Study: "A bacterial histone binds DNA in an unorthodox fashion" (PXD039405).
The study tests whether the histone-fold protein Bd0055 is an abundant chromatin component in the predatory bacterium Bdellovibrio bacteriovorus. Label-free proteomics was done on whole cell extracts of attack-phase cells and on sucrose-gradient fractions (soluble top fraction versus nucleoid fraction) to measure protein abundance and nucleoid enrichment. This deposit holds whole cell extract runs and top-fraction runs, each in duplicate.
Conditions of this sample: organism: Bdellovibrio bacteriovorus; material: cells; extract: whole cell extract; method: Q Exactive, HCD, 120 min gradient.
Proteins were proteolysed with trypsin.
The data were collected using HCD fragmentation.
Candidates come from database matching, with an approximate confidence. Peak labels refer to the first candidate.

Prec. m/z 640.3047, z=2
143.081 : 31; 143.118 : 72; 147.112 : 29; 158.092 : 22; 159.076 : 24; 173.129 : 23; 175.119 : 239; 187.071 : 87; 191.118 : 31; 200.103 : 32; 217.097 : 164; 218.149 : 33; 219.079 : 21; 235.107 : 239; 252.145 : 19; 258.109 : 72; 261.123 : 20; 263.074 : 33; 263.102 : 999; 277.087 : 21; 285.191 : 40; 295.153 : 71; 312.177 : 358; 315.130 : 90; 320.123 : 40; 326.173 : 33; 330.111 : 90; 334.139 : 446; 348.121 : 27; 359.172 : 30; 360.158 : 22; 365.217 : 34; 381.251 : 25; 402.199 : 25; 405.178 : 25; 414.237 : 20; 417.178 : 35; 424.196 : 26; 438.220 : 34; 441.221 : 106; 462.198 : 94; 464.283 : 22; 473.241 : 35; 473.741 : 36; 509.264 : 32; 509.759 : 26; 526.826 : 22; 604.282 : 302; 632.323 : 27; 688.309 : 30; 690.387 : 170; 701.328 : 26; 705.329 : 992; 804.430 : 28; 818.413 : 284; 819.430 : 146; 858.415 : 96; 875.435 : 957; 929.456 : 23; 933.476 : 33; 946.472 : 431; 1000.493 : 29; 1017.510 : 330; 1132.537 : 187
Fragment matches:
175.119 y1
312.177 y2
441.221 y3
604.282 y4
705.329 y5
818.413 y6
875.435 y7
438.220 y7²⁺
946.472 y8
473.741 y8²⁺
1017.510 y9
1132.537 y10
263.102 b2
334.139 b3
405.178 b4
462.198 b5
158.092 y1-NH3
295.153 y2-NH3
424.196 y3-NH3
688.309 y5-NH3
858.415 y7-NH3
235.107 a2
143.081 internal-AA
159.076 internal-DA-CO
187.071 internal-DA
200.103 internal-AAG
258.109 internal-DAA
315.130 internal-DAAG
Suggested sequence: FDAAGITYEHR (0.99)
Modified residues: none
Calculated mass: 1278.5993 Da
Matched intensity: 81%
Backbone bonds with an ion: 10 of 10
Residues the ladder does not order: none